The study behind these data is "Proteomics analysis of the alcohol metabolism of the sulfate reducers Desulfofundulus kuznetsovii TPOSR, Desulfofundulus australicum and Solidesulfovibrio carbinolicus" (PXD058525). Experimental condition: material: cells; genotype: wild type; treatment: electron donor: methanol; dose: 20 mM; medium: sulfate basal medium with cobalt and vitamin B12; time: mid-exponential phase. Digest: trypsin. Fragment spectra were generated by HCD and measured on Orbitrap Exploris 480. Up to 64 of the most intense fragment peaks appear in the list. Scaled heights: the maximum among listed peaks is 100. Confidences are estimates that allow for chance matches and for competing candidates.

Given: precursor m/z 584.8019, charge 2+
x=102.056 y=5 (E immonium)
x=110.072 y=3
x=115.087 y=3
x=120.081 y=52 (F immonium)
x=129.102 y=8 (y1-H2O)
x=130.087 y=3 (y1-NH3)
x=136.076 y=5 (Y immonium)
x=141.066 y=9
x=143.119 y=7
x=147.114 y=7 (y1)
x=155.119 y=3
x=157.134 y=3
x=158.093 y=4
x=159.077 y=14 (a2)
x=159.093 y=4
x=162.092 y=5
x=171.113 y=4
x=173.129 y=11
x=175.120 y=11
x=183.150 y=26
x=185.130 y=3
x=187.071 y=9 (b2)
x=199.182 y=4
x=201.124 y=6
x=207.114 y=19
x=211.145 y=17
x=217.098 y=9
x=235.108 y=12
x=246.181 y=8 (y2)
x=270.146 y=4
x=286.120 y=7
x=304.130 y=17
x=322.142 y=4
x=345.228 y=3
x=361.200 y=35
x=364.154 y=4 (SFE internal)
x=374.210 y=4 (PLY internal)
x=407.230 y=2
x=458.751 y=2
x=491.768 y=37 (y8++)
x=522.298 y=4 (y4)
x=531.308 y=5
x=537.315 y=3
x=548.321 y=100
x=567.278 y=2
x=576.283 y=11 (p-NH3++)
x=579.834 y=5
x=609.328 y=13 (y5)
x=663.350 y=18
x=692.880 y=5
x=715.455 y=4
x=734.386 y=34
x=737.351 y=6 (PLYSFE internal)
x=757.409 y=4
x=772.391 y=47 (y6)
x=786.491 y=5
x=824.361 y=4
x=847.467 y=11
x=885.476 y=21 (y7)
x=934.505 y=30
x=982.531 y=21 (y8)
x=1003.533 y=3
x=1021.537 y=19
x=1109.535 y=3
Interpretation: GEPLYSFEVK 0.98
Modifications: none
Chemical formula: C55H81N11O17
Precursor mass error: +6.9 ppm
Explained intensity: 36%
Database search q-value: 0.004
Protein match: Membrane fusion protein biotin-lipoyl like domain-containing protein (C3Y92_05345, A0A4P6HI28)
Precursor neutral mass: 1167.589 Da
Stretches of unproven order: G1-E2, F7-E8